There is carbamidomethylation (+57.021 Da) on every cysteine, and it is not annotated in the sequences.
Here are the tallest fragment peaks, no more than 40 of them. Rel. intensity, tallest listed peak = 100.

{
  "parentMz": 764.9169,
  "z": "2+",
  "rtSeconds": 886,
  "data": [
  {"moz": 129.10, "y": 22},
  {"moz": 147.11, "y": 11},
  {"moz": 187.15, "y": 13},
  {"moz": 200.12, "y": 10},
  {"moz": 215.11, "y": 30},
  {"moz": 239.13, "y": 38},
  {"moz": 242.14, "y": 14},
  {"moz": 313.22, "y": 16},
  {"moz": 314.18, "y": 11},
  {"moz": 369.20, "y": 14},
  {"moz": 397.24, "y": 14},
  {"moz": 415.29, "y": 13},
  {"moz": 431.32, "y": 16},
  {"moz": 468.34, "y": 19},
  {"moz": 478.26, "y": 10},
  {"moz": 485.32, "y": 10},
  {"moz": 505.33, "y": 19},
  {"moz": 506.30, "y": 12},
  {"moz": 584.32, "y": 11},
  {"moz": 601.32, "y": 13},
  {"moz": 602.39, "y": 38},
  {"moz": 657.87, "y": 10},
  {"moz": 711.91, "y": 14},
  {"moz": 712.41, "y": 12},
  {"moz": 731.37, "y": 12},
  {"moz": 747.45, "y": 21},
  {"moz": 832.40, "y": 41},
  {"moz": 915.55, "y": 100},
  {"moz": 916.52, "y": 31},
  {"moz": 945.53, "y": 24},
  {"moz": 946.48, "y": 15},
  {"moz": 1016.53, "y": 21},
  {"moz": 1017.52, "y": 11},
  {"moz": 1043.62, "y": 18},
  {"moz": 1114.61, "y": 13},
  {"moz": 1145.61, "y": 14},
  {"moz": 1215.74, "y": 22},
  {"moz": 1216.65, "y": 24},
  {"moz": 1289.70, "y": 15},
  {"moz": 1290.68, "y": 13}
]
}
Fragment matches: 147.11: y(1) | 915.55: y(9) | 1043.62: y(10) | 1114.61: y(11) | 1215.74: y(12) | 657.87: y(13)^2 | 215.11: b(2) | 415.29: b(4) | 129.10: y(1)-H2O | 200.12: y(2)-H2O | 397.24: b(4)-H2O | 468.34: b(5)-H2O | 187.15: a(2) | 916.52: y(9) isotope
Leading candidate: DVVTAKPGVSLDEAK (0.99)
PTMs: none; Molecular formula: C66H113N17O24; Calculated mass: 1527.8144 Da; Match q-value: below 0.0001; Source protein: Inosine-5'-monophosphate dehydrogenase (guaB, A9A5Y7); Organism: Nitrosopumilus maritimus

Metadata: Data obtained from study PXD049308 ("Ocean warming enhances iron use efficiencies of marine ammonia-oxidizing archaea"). Source species: Nitrosopumilus maritimus SCM1. Recorded for this sample: strain: SCM1; material: whole cells; medium: trace metal clean medium with 1 mM ammonia. Digested with trypsin. Instrument | Orbitrap Fusion. Fragment masses are of low resolution, good to about 0.5 m/z.